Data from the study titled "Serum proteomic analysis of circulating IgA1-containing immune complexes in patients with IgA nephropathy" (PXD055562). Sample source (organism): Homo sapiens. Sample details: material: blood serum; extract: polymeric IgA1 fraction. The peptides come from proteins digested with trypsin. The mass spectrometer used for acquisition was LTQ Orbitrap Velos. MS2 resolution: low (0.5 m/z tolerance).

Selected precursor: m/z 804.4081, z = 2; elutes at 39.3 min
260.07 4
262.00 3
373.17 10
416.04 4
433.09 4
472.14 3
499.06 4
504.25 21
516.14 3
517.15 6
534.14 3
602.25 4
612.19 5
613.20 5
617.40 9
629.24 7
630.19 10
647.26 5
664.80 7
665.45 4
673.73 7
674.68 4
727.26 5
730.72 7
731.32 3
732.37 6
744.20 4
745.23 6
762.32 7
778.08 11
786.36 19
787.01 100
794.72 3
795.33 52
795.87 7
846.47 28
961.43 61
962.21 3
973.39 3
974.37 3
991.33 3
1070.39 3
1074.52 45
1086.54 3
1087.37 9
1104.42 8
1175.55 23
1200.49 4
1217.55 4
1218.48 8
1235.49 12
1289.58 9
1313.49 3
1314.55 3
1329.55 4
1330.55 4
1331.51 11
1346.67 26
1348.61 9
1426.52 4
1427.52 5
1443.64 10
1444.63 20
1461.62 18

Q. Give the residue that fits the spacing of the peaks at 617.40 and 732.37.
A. The interval measures 114.97 and matches aspartate (D), residue mass 115.03.

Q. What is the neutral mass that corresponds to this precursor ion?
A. 1606.802 Da, i.e. (m/z − 1.00728) × 2.

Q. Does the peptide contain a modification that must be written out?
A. Yes - oxidation on M1.

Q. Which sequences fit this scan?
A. M[Oxidation]LEIGGDKFPLESR (confident)

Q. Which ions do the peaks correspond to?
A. 262.00 is y2; 373.17 is y3-H2O; 504.25 is y4; 617.40 is b6; 732.37 is b7; 795.33 is precursor-H2O 2+; 973.39 is y8-H2O; 1086.54 is b10-H2O; 1087.37 is b10-NH3 or y10-H2O; 1104.42 is b10; 1217.55 is b11; 1218.48 is y11; 1330.55 is y12-NH3; 1346.67 is b12; 1443.64 is y13-NH3